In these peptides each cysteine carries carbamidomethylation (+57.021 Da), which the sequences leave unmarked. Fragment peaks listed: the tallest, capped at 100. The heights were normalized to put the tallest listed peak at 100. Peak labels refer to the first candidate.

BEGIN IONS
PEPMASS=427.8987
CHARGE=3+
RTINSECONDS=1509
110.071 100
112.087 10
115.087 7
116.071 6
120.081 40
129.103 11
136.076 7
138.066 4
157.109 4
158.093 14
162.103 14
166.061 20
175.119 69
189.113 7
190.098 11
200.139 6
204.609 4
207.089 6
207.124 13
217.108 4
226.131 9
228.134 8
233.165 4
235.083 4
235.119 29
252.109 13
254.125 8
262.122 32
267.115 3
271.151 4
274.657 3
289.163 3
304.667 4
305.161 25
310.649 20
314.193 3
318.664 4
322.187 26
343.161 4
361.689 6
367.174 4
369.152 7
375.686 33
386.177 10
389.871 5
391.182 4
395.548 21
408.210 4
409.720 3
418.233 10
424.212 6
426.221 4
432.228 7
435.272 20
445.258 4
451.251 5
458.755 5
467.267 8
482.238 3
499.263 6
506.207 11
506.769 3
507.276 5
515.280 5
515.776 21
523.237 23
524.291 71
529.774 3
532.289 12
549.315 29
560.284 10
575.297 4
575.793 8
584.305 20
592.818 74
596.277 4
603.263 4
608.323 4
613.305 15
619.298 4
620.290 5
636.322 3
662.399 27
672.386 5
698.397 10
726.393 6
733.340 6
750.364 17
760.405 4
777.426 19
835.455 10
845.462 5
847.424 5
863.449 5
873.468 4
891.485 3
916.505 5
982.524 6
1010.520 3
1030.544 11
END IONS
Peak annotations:
175.119: y1 +R
322.187: y2 +F
435.272: y3 +I
549.315: y4 +N
662.399: y5 +I
777.426: y6 +D
467.267: y7^2+ +R
524.291: y8^2+ +N
592.818: y9^2+ +H
395.548: y9^3+
235.119: b2 +PH
620.290: b5 +NRD
310.649: b5^2+
847.424: b7 +IN
424.212: b7^2+
157.109: y1-H2O
158.093: y1-NH3
305.161: y2-NH3
532.289: y4-NH3
760.405: y6-NH3
916.505: y7-NH3
458.755: y7-NH3^2+
1030.544: y8-NH3
515.280: y8-H2O^2+
515.776: y8-NH3^2+
584.305: y9-NH3^2+
217.108: b2-H2O
603.263: b5-NH3
207.124: a2
200.139: int(IN-CO)
228.134: int(IN)
252.109: int(HN)
271.151: int(NR)
343.161: int(DIN)
386.177: int(NRD)
408.210: int(HNR)
499.263: int(NRDI)
523.237: int(HNRD)
110.071: H immonium
112.087: R-NH3 immonium
120.081: F immonium
Leading candidate: PHNRDINIFR
ID confidence: 99%
Modifications: none
Theoretical neutral mass: 1280.6738 Da
Precursor mass error: +0.4 ppm
Matched intensity: 66%
Cleavages seen: 9 of 9
Stretches of unproven order: none

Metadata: Conditions of this sample: run type: standard. Fragmentation was carried out by HCD. No biological sample was used; the peptides were synthesised.